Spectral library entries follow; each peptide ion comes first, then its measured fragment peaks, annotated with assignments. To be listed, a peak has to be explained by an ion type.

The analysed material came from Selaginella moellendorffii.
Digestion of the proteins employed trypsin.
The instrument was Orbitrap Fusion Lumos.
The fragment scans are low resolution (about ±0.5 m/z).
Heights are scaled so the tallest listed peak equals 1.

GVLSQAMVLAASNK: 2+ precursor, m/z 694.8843
* m/z 348.31 I 0.264 "y3"
* m/z 419.35 I 0.297 "y4"
* m/z 490.43 I 0.474 "y5"
* m/z 603.50 I 0.436 "y6"
* m/z 617.19 I 0.336 "y12^2+"
* m/z 685.88 I 0.598 "parent-H2O^2+"
* m/z 702.67 I 0.185 "y7"
* m/z 786.57 I 0.332 "b8"
* m/z 833.74 I 0.483 "y8"
* m/z 834.68 I 0.260 "y8 isotope"
* m/z 899.70 I 0.365 "b9"
* m/z 900.72 I 0.235 "b9 isotope"
* m/z 904.70 I 1.000 "y9"
* m/z 905.73 I 0.457 "y9 isotope"
* m/z 970.74 I 0.326 "b10"
* m/z 971.71 I 0.253 "b10 isotope"
* m/z 1041.80 I 0.361 "b11"
* m/z 1042.88 I 0.273 "b11 isotope"
* m/z 1119.82 I 0.313 "y11"
* m/z 1120.87 I 0.189 "y11 isotope"
Posterior probability: 99%